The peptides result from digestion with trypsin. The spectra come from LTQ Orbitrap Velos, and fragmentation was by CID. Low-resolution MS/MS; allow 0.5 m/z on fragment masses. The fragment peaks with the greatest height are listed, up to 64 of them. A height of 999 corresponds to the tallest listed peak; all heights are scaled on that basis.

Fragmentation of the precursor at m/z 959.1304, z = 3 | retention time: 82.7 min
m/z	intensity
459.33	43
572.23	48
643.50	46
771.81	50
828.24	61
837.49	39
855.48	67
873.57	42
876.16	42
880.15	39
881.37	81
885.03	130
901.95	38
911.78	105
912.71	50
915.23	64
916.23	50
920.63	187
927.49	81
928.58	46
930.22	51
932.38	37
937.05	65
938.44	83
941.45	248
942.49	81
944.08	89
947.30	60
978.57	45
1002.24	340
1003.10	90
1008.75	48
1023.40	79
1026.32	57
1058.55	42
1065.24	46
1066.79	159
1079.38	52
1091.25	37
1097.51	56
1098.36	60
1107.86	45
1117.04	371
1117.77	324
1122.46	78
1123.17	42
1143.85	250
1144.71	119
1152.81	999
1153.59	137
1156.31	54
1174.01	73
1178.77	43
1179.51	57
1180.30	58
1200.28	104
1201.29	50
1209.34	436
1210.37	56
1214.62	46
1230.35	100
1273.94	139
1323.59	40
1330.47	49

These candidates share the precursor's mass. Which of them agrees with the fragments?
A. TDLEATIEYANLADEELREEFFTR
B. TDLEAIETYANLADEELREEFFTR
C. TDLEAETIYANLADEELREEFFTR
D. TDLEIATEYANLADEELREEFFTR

D fits best. The counts of b and y ions that match are 16 for A, 16 for B, 15 for C and 18 for D.

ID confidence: secure
Matched peaks: b4 (459.33), b5 (572.23), b6 (643.50), b8-H2O (855.48), b8 (873.57), y14 2+ (885.03), y15-H2O 2+ or y15-NH3 2+ (911.78), y15 2+ (920.63), y16 2+ (1002.24), y17 2+ (1066.79), y8 (1097.51), y18 2+ (1117.04), y19 2+ (1152.81), y20-H2O 2+ (1200.28), y20 2+ (1209.34), y21 2+ (1273.94)